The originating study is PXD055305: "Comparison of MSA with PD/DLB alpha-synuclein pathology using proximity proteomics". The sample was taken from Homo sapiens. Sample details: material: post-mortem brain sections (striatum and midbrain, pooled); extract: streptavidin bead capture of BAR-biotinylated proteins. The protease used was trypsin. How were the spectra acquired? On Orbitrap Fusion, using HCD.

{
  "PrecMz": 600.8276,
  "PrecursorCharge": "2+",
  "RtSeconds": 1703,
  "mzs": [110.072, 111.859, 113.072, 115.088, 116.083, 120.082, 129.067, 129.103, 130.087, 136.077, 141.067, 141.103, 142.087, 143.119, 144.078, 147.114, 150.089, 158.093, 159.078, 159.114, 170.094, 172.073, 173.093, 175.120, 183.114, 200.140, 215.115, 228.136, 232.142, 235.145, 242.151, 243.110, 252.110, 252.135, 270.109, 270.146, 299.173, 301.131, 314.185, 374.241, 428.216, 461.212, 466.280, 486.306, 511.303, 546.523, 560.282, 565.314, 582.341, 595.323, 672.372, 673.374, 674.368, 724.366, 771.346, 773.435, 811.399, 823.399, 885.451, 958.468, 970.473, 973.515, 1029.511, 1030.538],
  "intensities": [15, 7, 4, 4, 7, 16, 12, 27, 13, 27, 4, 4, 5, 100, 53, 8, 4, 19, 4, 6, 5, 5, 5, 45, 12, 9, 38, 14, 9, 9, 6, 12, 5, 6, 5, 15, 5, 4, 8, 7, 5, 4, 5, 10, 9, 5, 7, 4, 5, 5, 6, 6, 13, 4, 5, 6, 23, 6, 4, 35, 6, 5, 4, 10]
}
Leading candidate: LGAGIDGVEEIK, probability 90%
Elemental formula: C52H89N13O19
Calculated mass: 1199.6398 Da
Cleavages seen: 5 of 11
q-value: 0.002
Protein: Ribosomal protein S6 kinase alpha-2 (RPS6KA2, Q15349)
Protein positions: 302-313
Residues the ladder does not order: L1-G2, I5-D6, G7-I11
Marked peaks:
129.103	y1-H2O
130.087	y1-NH3
143.119	a2
147.114	y1
242.151	b3
299.173	b4
674.368	y6
885.451	y8-NH3
1030.538	y10